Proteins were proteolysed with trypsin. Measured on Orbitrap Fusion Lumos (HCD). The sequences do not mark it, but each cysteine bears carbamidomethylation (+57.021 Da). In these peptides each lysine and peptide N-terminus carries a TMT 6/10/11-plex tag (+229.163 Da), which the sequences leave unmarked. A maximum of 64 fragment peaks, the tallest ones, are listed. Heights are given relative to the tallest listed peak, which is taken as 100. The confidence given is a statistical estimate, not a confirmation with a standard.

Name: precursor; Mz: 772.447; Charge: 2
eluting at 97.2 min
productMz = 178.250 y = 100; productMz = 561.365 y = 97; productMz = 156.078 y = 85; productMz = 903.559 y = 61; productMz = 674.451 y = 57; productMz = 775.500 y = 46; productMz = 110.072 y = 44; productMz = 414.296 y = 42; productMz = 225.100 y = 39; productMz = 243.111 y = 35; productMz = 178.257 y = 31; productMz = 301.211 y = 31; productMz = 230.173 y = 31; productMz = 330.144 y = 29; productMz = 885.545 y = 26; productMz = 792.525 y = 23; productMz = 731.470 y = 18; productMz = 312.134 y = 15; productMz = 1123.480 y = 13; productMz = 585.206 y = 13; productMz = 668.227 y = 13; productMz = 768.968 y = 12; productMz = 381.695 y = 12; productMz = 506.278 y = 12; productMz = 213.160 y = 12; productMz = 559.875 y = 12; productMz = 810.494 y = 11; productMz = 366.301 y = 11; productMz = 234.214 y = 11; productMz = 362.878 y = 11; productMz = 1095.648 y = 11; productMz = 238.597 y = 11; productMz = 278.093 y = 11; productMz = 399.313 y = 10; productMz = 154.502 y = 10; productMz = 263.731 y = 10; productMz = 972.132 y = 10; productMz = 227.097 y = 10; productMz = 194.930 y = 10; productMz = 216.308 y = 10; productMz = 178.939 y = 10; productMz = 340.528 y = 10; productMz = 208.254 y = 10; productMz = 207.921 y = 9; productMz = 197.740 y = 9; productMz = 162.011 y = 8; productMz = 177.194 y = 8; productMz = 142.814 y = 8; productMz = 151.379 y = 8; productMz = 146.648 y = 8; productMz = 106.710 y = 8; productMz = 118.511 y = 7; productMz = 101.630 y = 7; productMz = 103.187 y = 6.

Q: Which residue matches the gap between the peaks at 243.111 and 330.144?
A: With a residue mass of 87.032, serine (S) matches the gap of 87.033.

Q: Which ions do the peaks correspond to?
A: 156.08 is y1; 243.11 is y2; 330.14 is y3; 301.21 is b1; 414.30 is b2; 561.37 is b3; 674.45 is b4; 775.50 is b5; 903.56 is b6; 225.10 is y2-H2O; 312.13 is y3-H2O; 885.55 is b6-H2O; 110.07 is H immonium; 230.17 is intact tag

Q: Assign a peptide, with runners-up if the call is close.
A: ALFLTQPTISSH [very strong]

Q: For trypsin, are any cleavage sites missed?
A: No.